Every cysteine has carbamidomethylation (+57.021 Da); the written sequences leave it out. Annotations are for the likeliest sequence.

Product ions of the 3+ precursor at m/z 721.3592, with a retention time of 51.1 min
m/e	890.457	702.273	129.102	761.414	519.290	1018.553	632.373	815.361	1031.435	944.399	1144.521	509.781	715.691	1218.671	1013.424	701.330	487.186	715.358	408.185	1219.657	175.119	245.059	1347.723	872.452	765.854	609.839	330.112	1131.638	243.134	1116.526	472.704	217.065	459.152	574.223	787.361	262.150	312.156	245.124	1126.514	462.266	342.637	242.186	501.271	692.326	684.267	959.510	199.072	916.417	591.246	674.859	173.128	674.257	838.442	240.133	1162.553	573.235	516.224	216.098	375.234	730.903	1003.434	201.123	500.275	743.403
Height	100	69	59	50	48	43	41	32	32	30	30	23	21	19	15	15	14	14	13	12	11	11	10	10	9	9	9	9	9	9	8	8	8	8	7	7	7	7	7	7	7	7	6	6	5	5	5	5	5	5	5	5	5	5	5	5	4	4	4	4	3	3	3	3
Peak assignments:
173.128	int(SL-CO)
175.119	y1
201.123	int(SL)
216.098	int(SQ)
217.065	a2
242.186	int(LK)
243.134	int(LE)
245.059	b2
245.124	y2-NH3
262.150	y2
375.234	y3
462.266	y4
487.186	b4
500.275	int(LKEE)
509.781	y9++
519.290	y5
574.223	b5
609.839	y11++
632.373	y6
684.267	b6-H2O
692.326	b12-H2O++
701.330	b12++
702.273	b6
715.358	precursor-H2O+++
715.691	precursor-NH3+++
730.903	y13++
743.403	y7-H2O
761.414	y7
765.854	b13++
787.361	a7
815.361	b7
838.442	y15++
872.452	y8-H2O
890.457	y8
944.399	b8
959.510	y17++
1013.424	b9-H2O
1018.553	y9
1031.435	b9
1116.526	a10
1126.514	b10-H2O
1131.638	y10
1144.521	b10
1218.671	y11
1347.723	y12
Best match: M[+15.9949]D[-18.0106]LESQIESLKEELGSLSR, probability 0.90
PTMs: oxidation on M1 and dehydration on D2 | Molecular formula: C90H152N24O35S | Monoisotopic mass: 2161.0573 Da | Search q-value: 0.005 | Source protein: Phakinin (BFSP2, Q13515) | Location: 221-239 | Protein's organism: Homo sapiens | Precursor neutral mass: 2161.056 Da

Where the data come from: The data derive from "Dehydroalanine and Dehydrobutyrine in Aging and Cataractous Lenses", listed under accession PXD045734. The biological material was derived from Homo sapiens. Conditions of this sample: material: lens fiber cells; extract: urea-insoluble fraction. The sample was digested using trypsin. Spectra were recorded on Q Exactive using HCD fragmentation.